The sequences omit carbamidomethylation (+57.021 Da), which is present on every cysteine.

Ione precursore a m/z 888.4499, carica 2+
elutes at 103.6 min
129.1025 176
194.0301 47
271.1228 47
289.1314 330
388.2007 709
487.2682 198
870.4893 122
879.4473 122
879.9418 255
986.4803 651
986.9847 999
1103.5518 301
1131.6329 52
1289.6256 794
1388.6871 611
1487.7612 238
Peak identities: 1103.5518: y11 | 1289.6256: y13 +GE | 1388.6871: y14 +V | 1487.7612: y15 +V | 289.1314: b2 +CK | 388.2007: b3 +V | 487.2682: b4 +V | 271.1228: b2-H2O | 879.4473: precursor-H2O^2 | 879.9418: precursor-NH3^2
Peptide call: CKVVGEGGNLGMTQLGR 0.90
PTMs: only the fixed ones | Precursor error: +1.9 ppm | Share of listed intensity explained: 64% | Bonds covered: 4 of 16

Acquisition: Sample origin: Pseudomonas putida KT2440. Recorded for this sample: strain: PaW85 (KT2440 isogenic); material: whole cells; genotype: truA deletion; medium: M9 glucose + casamino acids; time: mid-log phase. Enzyme: trypsin. MS/MS acquired on LTQ Orbitrap XL.